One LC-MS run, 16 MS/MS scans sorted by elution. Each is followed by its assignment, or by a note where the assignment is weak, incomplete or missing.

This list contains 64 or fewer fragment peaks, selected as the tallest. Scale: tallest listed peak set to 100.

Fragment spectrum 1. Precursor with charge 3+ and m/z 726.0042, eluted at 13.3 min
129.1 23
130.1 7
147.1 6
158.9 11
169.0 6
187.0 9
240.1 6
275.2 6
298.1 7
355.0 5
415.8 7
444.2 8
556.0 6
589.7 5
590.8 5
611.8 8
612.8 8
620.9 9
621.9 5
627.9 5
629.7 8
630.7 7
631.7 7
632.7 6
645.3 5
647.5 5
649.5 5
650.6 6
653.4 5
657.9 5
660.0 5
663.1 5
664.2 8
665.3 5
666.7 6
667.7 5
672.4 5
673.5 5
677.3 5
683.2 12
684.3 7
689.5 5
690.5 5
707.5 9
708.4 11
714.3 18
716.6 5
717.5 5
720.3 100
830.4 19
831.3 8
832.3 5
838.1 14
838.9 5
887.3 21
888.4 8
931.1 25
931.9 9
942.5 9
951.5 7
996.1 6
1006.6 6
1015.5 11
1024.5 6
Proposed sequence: EGEGESDKAEEKPAEE[Carbamidomethyl]EKK
ID confidence: doubtful, 20%
Other candidates: EGEGESDKAEEKPAEEE[Carbamidomethyl]KK [doubtful, 20%]; EGEGESDKAEEKPAE[Carbamidomethyl]EEKK [doubtful, 10%]; EGEGESD[Carbamidomethyl]KAEEKPAEEEKK [doubtful, 10%]
Positional isomers that this scan does not fully resolve.
Neutral mass: 2174.991 Da
Identified fragments for the first candidate: {"y1-H2O+": 129.1, "y1+": 147.1, "a2+ or b3++": 158.9, "b2-H2O+": 169.0, "b2+": 187.0, "y2+": 275.2, "b3-H2O+": 298.1, "y7++": 444.2, "y16+++": 620.9, "b12++": 645.3, "y18+++": 683.2, "prec-H2O+++": 720.3, "y14++": 838.1, "y7+": 887.3, "y7+ iso1": 888.4, "y16++": 931.1, "b17-H2O++": 942.5, "b17++": 951.5, "y8+ or b18++": 1015.5}

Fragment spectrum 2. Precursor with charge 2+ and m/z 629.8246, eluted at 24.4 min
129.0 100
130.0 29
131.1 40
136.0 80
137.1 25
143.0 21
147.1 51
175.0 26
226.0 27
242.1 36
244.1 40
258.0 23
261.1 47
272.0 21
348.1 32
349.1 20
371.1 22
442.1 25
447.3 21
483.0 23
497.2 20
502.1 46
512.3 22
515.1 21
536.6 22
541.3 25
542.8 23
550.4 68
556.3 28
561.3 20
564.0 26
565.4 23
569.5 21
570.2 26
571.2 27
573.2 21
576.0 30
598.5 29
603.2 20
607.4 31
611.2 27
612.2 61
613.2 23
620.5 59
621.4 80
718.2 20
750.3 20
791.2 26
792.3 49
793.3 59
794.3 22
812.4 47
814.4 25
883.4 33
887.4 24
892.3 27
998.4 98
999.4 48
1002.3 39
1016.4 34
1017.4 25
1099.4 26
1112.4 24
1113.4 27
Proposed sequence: RLD[Carbamidomethyl]QLEADNK
ID confidence: tentative, 45%
Other candidates: [Carbamidomethyl]-RLDQLEADNK [doubtful, 20%]
Positional isomers that this scan does not fully resolve.
Neutral mass: 1257.635 Da
Identified fragments for the first candidate: {"a1+ or y1-H2O+": 129.0, "y1+": 147.1, "a2+": 242.1, "y2-NH3+": 244.1, "y2+": 261.1, "b3+": 442.1, "y4+": 447.3, "b4+": 570.2, "y5+": 576.0, "prec-H2O++": 620.5, "b6+": 812.4, "b7+": 883.4, "b8+": 998.4, "b8+ iso1": 999.4, "b9+": 1112.4}

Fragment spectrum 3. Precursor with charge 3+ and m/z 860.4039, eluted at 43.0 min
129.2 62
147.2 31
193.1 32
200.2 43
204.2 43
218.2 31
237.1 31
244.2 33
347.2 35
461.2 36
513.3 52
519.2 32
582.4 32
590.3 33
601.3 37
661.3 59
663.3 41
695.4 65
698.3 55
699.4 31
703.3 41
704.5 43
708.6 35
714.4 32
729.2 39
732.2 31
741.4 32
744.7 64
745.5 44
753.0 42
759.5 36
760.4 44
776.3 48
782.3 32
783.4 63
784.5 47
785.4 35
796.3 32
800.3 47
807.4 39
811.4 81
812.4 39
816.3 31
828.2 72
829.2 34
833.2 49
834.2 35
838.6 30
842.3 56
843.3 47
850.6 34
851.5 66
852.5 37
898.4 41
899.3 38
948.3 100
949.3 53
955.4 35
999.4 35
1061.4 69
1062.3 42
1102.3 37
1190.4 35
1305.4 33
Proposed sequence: RKLDGQISTM[Oxidation]QDELD[Carbamidomethyl]DAENEAK
ID confidence: tentative, 45%
Other candidates: RKLDGQISTM[Oxidation]QDELDD[Carbamidomethyl]AENEAK [doubtful, 25%]
Positional isomers that this scan does not fully resolve.
Neutral mass: 2578.190 Da
Identified fragments for the first candidate: {"y1+": 147.2, "y2+": 218.2, "y3+": 347.2, "y4+": 461.2, "b4+": 513.3, "y5+": 590.3, "y6+": 661.3, "b12++": 695.4, "b6+": 698.3, "b6+ iso1": 699.4, "y7+": 776.3, "b7+": 811.4, "b7+ iso1": 812.4, "b14++": 816.3, "b8+": 898.4, "y8+": 948.3, "y8+ iso1": 949.3, "y9+": 1061.4, "y9+ iso1": 1062.3, "y10+": 1190.4, "y11+": 1305.4}

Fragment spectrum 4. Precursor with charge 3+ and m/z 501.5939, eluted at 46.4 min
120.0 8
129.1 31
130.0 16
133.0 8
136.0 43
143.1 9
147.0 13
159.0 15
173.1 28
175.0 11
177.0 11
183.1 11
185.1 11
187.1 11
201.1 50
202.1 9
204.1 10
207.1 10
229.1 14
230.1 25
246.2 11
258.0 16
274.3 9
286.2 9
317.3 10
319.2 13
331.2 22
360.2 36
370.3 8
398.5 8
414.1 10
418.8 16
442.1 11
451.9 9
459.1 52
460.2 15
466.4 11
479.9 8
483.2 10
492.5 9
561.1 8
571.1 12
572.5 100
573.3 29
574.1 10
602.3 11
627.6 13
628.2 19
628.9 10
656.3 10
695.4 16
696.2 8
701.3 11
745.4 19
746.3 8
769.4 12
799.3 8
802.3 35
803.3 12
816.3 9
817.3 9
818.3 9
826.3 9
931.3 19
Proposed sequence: IKD[Carbamidomethyl]LC[Carbamidomethyl]DELVNAR
ID confidence: tentative, 50%
Other candidates: [Carbamidomethyl]-IKDLC[Carbamidomethyl]DELVNAR [doubtful, 15%]; IK[Carbamidomethyl]DLC[Carbamidomethyl]DELVNAR [doubtful, 5%]
Positional isomers that this scan does not fully resolve.
Neutral mass: 1501.760 Da
Identified fragments for the first candidate: {"y1+": 175.0, "y2-NH3+": 229.1, "y4++": 230.1, "y2+": 246.2, "y3+": 360.2, "b3+": 414.1, "y4-NH3+": 442.1, "y4+": 459.1, "y4+ iso1": 460.2, "b7++": 466.4, "y8-H2O++": 479.9, "b9++": 572.5, "y11++": 695.4, "y6+": 701.3, "y7-NH3+": 799.3, "b6+": 802.3, "b6+ iso1": 803.3, "y7+": 816.3, "b7+": 931.3}

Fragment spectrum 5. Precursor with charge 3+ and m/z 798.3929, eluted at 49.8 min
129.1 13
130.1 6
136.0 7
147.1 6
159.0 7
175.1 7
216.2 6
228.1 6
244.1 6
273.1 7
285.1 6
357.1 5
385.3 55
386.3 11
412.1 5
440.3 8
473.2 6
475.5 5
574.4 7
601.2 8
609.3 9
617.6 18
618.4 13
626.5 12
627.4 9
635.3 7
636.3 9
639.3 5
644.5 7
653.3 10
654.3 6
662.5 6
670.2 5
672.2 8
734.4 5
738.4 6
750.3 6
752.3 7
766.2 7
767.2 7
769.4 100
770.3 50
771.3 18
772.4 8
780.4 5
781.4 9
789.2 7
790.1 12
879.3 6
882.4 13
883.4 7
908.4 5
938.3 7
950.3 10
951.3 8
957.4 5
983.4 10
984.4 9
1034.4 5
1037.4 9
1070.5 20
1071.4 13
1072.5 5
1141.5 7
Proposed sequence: [Carbamidomethyl]-SKEAYNEASQSASTLPATDPIR
ID confidence: tentative, 50%
Other candidates: SKE[Carbamidomethyl]AYNEASQSASTLPATDPIR [doubtful, 20%]
Positional isomers that this scan does not fully resolve.
Neutral mass: 2392.157 Da
Identified fragments for the first candidate: {"imm(Y)": 136.0, "y1+": 175.1, "b2+": 273.1, "y3+ or y7++": 385.3, "b7++": 440.3, "b4+": 473.2, "y5+": 601.2, "b11-H2O++": 617.6, "b11++": 626.5, "b5+": 636.3, "b12-H2O++": 653.3, "y6+": 672.2, "b6+": 750.3, "y7-NH3+": 752.3, "y7+": 769.4, "y7+ iso1": 770.3, "y8+": 882.4, "y8+ iso1": 883.4, "b8+": 950.3, "b8+ iso1": 951.3, "y9+": 983.4, "b9+": 1037.4, "y10+": 1070.5, "y10+ iso1": 1071.4, "y11+": 1141.5}

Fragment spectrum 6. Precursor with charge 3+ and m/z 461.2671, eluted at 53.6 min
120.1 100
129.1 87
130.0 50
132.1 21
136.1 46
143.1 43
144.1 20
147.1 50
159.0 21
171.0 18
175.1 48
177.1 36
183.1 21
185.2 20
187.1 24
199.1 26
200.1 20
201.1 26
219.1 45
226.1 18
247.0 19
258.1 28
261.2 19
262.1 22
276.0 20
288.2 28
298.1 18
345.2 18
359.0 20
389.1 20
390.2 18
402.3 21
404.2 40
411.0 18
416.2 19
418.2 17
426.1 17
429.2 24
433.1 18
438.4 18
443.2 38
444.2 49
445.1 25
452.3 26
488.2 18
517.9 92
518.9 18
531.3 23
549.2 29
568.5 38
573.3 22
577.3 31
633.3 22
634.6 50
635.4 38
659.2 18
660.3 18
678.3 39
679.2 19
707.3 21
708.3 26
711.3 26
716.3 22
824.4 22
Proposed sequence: VFTPLLH[Carbamidomethyl]QIEK
ID confidence: leaning, 75%
Neutral mass: 1380.779 Da
Identified fragments: {"imm(F)": 120.1, "y1-H2O+": 129.1, "y1+": 147.1, "a2+": 219.1, "b2+": 247.0, "y2-H2O+": 258.1, "y2+": 276.0, "y3+": 389.1, "y8++": 517.9, "y9++": 568.5, "y5+": 711.3, "y6+": 824.4}

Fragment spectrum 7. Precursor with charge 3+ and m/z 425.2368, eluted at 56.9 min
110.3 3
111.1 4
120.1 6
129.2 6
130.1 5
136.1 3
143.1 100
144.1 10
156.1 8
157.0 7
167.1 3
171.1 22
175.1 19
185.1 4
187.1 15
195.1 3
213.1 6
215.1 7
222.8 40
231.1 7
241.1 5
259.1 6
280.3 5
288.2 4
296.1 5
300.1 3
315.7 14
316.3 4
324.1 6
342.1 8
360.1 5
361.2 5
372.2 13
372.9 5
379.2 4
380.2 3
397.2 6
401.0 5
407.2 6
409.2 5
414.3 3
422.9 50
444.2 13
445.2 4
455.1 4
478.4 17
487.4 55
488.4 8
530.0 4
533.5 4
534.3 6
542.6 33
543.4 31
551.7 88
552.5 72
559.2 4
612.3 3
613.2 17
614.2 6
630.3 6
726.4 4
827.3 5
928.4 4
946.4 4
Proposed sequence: GLEETIADLRR with an M+1 precursor
ID confidence: confident, 99%
Intensity explained: 56%; Neutral mass: 1272.689 Da (M+1 peak)
Identified fragments: {"a2+": 143.1, "b2+": 171.1, "y1+": 175.1, "y3++": 222.8, "b3+": 300.1, "y5++": 315.7, "y6++": 372.2, "y7++": 422.9, "y3+": 444.2, "y3+ iso1": 445.2, "y8-H2O++": 478.4, "y8++": 487.4, "y9++": 551.7, "y4+": 559.2, "y5-NH3+": 613.2, "y5-NH3+ iso1": 614.2, "y5+": 630.3}

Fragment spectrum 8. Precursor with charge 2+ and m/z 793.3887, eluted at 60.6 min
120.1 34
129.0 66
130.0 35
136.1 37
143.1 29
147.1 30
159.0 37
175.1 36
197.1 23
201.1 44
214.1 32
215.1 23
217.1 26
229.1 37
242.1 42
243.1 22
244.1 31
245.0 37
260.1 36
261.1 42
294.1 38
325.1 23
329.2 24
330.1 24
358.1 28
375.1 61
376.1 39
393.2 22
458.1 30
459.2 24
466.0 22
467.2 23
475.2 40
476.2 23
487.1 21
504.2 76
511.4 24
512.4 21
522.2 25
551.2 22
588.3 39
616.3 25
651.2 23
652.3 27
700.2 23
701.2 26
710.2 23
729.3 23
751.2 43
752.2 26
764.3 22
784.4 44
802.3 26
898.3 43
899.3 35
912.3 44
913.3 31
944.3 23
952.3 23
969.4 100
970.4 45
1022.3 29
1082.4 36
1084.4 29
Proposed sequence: [Carbamidomethyl]-SDDELGPNIIVDNK
ID confidence: leaning, 65%
Other candidates: SD[Carbamidomethyl]DELGPNIIVDNK [doubtful, 5%]
Positional isomers that this scan does not fully resolve.
Neutral mass: 1584.763 Da
Identified fragments for the first candidate: {"y1-H2O+": 129.0, "y1+": 147.1, "b2-H2O+": 242.1, "b2+": 260.1, "y2+": 261.1, "b3+": 375.1, "y4+": 475.2, "b4+": 504.2, "y5+": 588.3, "y6+": 701.2, "prec-H2O++": 784.4, "y8+": 912.3, "y8+ iso1": 913.3, "y9-NH3+": 952.3, "y9+": 969.4, "y9+ iso1": 970.4, "y10+": 1082.4}

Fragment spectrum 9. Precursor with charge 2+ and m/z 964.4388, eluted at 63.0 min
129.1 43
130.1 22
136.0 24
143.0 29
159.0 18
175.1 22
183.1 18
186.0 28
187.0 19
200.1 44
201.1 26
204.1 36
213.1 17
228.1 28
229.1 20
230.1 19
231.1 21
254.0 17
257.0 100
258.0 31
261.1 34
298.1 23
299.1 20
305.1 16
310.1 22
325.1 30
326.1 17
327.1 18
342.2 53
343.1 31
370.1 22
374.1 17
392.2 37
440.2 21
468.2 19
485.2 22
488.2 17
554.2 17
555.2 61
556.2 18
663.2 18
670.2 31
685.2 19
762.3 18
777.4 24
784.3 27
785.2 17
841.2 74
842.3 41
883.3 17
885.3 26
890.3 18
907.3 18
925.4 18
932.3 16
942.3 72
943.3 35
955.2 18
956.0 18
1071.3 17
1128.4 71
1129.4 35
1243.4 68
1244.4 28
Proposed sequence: not identified
Neutral mass: 1926.863 Da

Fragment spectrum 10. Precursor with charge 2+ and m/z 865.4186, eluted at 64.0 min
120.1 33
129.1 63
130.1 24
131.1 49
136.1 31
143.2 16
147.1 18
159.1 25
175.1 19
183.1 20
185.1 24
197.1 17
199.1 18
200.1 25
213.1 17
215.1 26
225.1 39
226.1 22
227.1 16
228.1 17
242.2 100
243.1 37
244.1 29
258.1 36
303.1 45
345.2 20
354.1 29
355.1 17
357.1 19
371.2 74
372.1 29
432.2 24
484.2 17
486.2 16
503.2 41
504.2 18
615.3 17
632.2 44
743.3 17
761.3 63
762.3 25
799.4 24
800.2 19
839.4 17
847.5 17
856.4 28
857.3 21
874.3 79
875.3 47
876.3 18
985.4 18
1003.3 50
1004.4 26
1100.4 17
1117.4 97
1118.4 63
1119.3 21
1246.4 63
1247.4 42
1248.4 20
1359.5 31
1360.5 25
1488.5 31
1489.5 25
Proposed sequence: LQELENELEEAE[Carbamidomethyl]AR
ID confidence: tentative, 40%
Neutral mass: 1728.823 Da
Identified fragments: {"y1+": 175.1, "y2-H2O+": 228.1, "b2+": 242.2, "b3-NH3+": 354.1, "b3+": 371.2, "y3+": 432.2, "b4+": 484.2, "y4-NH3+": 486.2, "y4+": 503.2, "y4+ iso1": 504.2, "y5+": 632.2, "y6-H2O+": 743.3, "y6+": 761.3, "y6+ iso1": 762.3, "y7+": 874.3, "y7+ iso1": 875.3, "y8-H2O+": 985.4, "y8+": 1003.3, "y8+ iso1": 1004.4, "y9-NH3+": 1100.4, "y9+": 1117.4, "y9+ iso1": 1118.4, "y10+": 1246.4, "y10+ iso1": 1247.4, "y11+": 1359.5, "y11+ iso1": 1360.5, "y12+": 1488.5, "y12+ iso1": 1489.5}

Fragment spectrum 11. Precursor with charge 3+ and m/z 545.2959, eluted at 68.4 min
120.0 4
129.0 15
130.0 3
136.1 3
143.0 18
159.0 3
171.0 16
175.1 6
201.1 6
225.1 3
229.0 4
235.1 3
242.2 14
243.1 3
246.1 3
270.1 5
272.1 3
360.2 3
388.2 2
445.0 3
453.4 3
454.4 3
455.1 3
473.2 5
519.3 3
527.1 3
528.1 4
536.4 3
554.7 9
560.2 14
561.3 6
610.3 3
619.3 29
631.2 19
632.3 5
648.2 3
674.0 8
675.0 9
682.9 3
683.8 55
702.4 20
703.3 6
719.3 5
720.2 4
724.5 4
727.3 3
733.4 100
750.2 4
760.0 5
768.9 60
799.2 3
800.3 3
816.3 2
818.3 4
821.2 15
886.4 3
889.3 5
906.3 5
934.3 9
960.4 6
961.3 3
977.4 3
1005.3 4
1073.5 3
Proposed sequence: [Carbamidomethyl]-VIQYLAAVAGHSYGK
ID confidence: leaning, 70%
Neutral mass: 1632.866 Da
Identified fragments: {"a1+ or y1-H2O+": 129.0, "imm(Y)": 136.1, "a2+": 242.2, "b2+": 270.1, "y7++": 360.2, "y12++": 619.3, "y6-NH3+": 631.2, "y6-NH3+ iso1": 632.3, "y6+": 648.2, "y13-H2O++": 674.0, "y13++": 682.9, "y7+": 719.3, "b7+": 816.3, "y8+": 818.3, "y9+": 889.3, "y10+": 960.4, "y10+ iso1": 961.3, "y11+": 1073.5}

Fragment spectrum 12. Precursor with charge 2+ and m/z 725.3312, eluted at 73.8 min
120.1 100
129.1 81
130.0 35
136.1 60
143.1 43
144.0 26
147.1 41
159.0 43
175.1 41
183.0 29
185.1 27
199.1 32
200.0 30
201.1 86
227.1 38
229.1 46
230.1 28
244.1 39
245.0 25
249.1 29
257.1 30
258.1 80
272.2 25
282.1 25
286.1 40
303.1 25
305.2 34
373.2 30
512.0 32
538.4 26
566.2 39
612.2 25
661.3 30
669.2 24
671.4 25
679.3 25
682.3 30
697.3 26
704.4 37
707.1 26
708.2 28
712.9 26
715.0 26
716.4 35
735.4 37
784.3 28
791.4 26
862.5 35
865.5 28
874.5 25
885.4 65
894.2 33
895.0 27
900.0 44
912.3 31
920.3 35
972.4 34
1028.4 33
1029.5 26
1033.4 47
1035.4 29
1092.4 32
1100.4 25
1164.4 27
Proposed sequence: DLE[Carbamidomethyl]DEIM[Oxidation]DLQR
ID confidence: doubtful, 15%
Other candidates: DLED[Carbamidomethyl]EIM[Oxidation]DLQR [doubtful, 15%]; D[Carbamidomethyl]LEDEIM[Oxidation]DLQR [doubtful, 5%]
Positional isomers that this scan does not fully resolve.
Neutral mass: 1448.648 Da
Identified fragments for the first candidate: {"y1+": 175.1, "a2+": 201.1, "b2+": 229.1, "y2+": 303.1, "y5-NH3+": 661.3, "prec-H2O++": 716.4, "y6+": 791.4, "y7+": 920.3, "y8+": 1035.4}

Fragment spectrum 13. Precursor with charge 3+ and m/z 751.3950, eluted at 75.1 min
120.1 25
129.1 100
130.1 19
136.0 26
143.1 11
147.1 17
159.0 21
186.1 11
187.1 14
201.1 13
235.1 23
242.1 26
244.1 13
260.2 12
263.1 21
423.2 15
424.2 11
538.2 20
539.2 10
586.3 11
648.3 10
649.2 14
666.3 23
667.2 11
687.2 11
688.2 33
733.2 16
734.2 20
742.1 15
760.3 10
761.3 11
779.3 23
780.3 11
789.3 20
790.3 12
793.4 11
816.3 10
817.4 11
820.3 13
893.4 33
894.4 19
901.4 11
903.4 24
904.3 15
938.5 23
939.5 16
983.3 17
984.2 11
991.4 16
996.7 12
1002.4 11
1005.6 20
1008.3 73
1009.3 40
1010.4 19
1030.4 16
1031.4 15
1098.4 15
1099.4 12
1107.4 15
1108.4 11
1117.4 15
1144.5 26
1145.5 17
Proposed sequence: IKPGISTFGENVDNLQDYLK with an M+1 precursor
ID confidence: confident, 99%
Intensity explained: 54%; Neutral mass: 2251.163 Da (M+1 peak)
Identified fragments: {"imm(F)": 120.1, "y1-H2O+": 129.1, "imm(Y)": 136.0, "y1+": 147.1, "b2+": 242.1, "y2+": 260.2, "y3+": 423.2, "y4+": 538.2, "y5-H2O+": 648.3, "y5-NH3+": 649.2, "y5+": 666.3, "y5+ iso1": 667.2, "y6+": 779.3, "y6+ iso1": 780.3, "b15++": 793.4, "y7+": 893.4, "y7+ iso1": 894.4, "b9+": 901.4, "y8-NH3+": 991.4, "b18++ or y18-H2O++": 996.7, "y18++": 1005.6, "y8+": 1008.3, "y8+ iso1": 1009.3, "b10+": 1030.4, "y9+": 1107.4, "y9+ iso1": 1108.4, "b11+": 1144.5, "b11+ iso1": 1145.5}

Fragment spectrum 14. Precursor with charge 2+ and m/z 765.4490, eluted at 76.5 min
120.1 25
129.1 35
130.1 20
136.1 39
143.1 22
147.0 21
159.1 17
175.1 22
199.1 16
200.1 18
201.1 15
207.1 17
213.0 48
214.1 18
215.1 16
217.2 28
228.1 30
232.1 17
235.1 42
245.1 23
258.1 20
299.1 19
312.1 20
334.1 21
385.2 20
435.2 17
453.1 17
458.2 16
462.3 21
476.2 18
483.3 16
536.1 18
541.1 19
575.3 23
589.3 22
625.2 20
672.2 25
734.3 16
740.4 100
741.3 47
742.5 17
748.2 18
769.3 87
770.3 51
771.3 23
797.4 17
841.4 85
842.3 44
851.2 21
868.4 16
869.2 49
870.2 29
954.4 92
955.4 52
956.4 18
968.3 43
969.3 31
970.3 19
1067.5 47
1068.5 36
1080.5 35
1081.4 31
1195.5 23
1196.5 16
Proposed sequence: YAVQLLTPANVLAR with an M+1 precursor
ID confidence: confident, 99%
Intensity explained: 40%; Neutral mass: 1528.883 Da (M+1 peak)
Identified fragments: {"y1+": 175.1, "a2+": 207.1, "y2-H2O+": 228.1, "b2+": 235.1, "b3+": 334.1, "y4+": 458.2, "b4+": 462.3, "b5+": 575.3, "y7+": 740.4, "y7+ iso1": 741.3, "y8+": 841.4, "y8+ iso1": 842.3, "b8-H2O+": 868.4, "y9+": 954.4, "y9+ iso1": 955.4, "y10+": 1067.5, "y10+ iso1": 1068.5, "y11+": 1195.5, "y11+ iso1": 1196.5}

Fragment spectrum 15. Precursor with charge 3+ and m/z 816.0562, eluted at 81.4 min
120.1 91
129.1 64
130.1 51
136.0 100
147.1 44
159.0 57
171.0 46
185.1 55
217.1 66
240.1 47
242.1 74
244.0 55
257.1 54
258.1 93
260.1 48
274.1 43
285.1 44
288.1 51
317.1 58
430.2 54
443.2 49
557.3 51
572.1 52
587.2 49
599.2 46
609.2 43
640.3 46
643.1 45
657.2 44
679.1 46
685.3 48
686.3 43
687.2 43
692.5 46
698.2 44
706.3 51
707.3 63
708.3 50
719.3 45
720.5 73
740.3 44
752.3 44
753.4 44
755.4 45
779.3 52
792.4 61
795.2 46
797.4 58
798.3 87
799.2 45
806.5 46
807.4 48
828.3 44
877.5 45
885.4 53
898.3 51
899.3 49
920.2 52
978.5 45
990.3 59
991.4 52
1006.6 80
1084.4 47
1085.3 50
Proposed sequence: no reliable match
Neutral mass: 2445.147 Da

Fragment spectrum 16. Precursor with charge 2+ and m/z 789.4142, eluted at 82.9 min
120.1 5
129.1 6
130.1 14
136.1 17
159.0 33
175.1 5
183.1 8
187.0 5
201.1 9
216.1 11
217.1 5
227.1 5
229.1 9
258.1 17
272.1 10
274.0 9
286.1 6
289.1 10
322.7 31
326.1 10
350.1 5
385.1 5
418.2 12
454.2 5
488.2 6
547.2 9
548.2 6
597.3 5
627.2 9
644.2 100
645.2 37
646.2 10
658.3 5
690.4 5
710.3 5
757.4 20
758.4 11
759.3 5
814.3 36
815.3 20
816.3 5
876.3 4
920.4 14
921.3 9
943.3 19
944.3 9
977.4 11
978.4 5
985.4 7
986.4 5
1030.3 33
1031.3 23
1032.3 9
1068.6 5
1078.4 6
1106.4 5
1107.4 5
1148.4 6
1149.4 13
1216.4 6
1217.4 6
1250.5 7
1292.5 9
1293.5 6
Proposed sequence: [Carbamidomethyl]-DISDITQSIYIPR
ID confidence: doubtful, 30%
Other candidates: D[Carbamidomethyl]ISDITQSIYIPR [doubtful, 25%]; DISD[Carbamidomethyl]ITQSIYIPR [doubtful, 15%]
Positional isomers that this scan does not fully resolve.
Neutral mass: 1576.814 Da
Identified fragments for the first candidate: {"imm(Y)": 136.1, "y1+": 175.1, "a2+": 258.1, "y2+": 272.1, "b2+": 286.1, "y3+": 385.1, "b4+": 488.2, "y5-NH3+": 644.2, "y5-NH3+ iso1": 645.2, "y7+": 876.3, "y8+": 977.4, "y8+ iso1": 978.4, "b9+": 1030.3, "b9+ iso1": 1031.3, "y11+": 1292.5, "y11+ iso1": 1293.5}

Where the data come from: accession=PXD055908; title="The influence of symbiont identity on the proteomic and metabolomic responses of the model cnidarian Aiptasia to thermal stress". Sample: Exaiptasia diaphana. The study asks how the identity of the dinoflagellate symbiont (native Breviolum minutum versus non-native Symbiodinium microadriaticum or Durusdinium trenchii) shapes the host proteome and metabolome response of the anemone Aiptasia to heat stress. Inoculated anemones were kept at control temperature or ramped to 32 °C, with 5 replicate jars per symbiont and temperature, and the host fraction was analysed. Experimental condition: material: host tissue fraction (symbionts removed). The protease used was trypsin. The instrument in this experiment was Orbitrap Fusion Lumos; ions were fragmented by HCD. Expect fragment mass errors of up to 0.5 m/z.